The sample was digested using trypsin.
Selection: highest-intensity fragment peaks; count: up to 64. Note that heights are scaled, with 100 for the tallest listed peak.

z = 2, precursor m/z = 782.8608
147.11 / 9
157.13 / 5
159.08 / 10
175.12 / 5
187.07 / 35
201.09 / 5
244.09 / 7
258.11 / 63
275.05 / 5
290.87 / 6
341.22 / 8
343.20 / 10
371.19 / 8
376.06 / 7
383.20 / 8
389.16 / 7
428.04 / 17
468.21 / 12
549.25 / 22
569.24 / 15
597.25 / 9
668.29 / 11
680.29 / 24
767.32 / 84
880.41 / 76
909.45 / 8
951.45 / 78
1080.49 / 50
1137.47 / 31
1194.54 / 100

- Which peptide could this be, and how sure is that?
  1) GEALNEALSMSDAEK, 0.99

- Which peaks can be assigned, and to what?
  147.11: y1 | 159.08: a2 | 187.07: b2 | 201.09: int EA | 244.09: int NE | 258.11: b3 | 343.20: a4 | 371.19: b4 | 468.21: b5-17 | 549.25: y5 | 597.25: b6-17 | 668.29: b7-17 | 680.29: y6 | 767.32: y7 | 880.41: y8 | 951.45: y9 | 1080.49: y10 | 1194.54: y11

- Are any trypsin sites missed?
  Count: 0.

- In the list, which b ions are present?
  b2, b3 and b4.

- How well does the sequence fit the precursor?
  Against the calculated m/z of 782.8616, the error is -1.0 ppm.

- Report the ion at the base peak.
  mz=1194.54; ion=y11; description=the last 11 residues (NEALSMSDAEK), charge 1+